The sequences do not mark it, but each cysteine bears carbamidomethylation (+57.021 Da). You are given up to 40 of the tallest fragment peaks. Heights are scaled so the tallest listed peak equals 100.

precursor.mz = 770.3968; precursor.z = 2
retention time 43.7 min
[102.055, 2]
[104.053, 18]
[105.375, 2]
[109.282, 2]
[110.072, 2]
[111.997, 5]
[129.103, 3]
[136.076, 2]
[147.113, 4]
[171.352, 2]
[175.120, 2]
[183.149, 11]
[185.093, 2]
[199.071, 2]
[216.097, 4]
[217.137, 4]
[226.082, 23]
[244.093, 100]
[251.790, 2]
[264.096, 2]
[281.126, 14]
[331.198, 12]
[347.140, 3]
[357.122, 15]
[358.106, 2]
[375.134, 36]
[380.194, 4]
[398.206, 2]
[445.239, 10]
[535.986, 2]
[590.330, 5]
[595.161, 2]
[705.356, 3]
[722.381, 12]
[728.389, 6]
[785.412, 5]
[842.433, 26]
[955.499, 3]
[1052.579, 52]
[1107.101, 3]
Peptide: ENMIPIGGPSVNPSK - almost certain, 99%
Error: +1.8 ppm; Explained intensity: 79%; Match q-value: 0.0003; Source protein: V-type ATP synthase beta chain (atpB, S5ZNT7); Protein positions: 102-116; Neutral mass: 1538.779 Da; Order not shown by the fragments: E1-N2, P5-I6, P9-V11, P13-S14
Peaks accounted for: 244.093: b2; 1052.579: y11; 375.134: b3; 842.433: y9; 226.082: b2-H2O; 104.053: imm. M; 357.122: b3-H2O; 331.198: y3; 445.239: y4; 728.389: y7; 785.412: y8; 147.113: y1; 216.097: a2; 129.103: y1-H2O; 347.140: a3; 102.055: a1; 398.206: internal PSVN; 358.106: b3-NH3; 185.093: internal PS

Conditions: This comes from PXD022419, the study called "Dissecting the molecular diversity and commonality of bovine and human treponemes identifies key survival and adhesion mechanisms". Conditions of this sample: organism: Treponema pedis; material: cell pellet. The protease used was trypsin. Analysis was carried out on Q Exactive.